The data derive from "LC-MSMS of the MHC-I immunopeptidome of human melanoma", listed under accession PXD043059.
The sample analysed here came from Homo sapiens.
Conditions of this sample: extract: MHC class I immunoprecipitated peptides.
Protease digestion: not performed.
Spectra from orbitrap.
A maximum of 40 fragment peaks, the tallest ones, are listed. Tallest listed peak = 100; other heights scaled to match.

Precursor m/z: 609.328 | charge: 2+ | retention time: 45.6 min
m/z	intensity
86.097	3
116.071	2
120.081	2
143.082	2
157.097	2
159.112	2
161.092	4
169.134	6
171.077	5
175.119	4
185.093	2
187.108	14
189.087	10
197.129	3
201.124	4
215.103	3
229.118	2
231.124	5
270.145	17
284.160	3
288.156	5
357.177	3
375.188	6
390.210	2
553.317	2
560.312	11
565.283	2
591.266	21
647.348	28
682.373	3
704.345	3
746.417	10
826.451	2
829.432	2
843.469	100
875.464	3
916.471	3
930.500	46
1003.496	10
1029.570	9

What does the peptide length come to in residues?
Its length is 12 residues.

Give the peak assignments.
843.469: y8, 930.500: y9, 647.348: y6, 270.145: b3-H2O, 187.108: internal VS, 560.312: y5, 189.087: b2, 746.417: y7, 1029.570: y10, 375.188: b4, 169.134: internal PV-CO, 288.156: b3, 171.077: b2-H2O, 161.092: a2, 175.119: y1, 201.124: internal TV, 86.097: immonium L/I, 197.129: internal PV, 357.177: b4-H2O, 284.160: internal VSP, 185.093: internal SP, 159.112: internal VS-CO, 157.097: internal SP-CO, 390.210: y3

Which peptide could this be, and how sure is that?
STVSPVSGINTR
Probability: 99%